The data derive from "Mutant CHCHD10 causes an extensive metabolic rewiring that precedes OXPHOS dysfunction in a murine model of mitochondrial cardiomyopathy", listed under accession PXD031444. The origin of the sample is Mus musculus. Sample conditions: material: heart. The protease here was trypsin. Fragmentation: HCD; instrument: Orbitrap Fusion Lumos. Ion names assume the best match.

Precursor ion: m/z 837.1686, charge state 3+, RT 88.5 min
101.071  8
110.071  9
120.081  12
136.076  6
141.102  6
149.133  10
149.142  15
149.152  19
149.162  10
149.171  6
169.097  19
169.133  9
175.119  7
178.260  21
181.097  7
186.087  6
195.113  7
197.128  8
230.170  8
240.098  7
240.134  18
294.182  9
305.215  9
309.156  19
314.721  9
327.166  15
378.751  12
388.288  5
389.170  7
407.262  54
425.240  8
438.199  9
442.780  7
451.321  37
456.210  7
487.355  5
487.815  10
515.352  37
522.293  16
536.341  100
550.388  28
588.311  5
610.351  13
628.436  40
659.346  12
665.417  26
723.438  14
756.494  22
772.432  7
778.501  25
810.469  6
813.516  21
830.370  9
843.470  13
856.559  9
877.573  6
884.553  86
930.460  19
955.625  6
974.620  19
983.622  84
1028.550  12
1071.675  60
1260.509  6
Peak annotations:
mz,ion
451.321,y(1) +K[TMTpro]
550.388,y(2) +V
665.417,y(3) +D
778.501,y(4) +L
877.573,y(5) +V
974.620,y(6) +P
487.815,y(6)++
1071.675,y(7) +P
536.341,y(7)++
515.352,b(2) +[TMTpro]-PL
628.436,b(3) +L
756.494,b(4) +Q
813.516,b(5) +G
884.553,b(6) +A
983.622,b(7) +V
487.355,a(2)
856.559,a(6)
955.625,a(7)
141.102,internal-PA-CO
169.097,internal-PA
169.133,internal-VP-CO
186.087,internal-QG
195.113,internal-PP
197.128,internal-VP
240.134,internal-PAA
294.182,internal-PPV
327.166,internal-PAAS
425.240,internal-PVLD
456.210,internal-PAASE
522.293,internal-PPVLD
101.071,imm(Q)
305.215,whole tag
Call: [TMTpro]-PLLQGAVPAASEPPVLDVK[TMTpro], secure, 99%
Formula: C103[13C]14H195N23[15N]4O32; Precursor mass error: +1.1 ppm; Explained intensity: 67%; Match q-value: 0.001; Protein match: Cytochrome b-c1 complex subunit Rieske, mitochondrial (Uqcrfs1, Q9CR68); Location: 28-46; Protein's organism: Mus musculus; Observed mass: 2508.484 Da; Residues the ladder does not order: P1-L2, P8-E12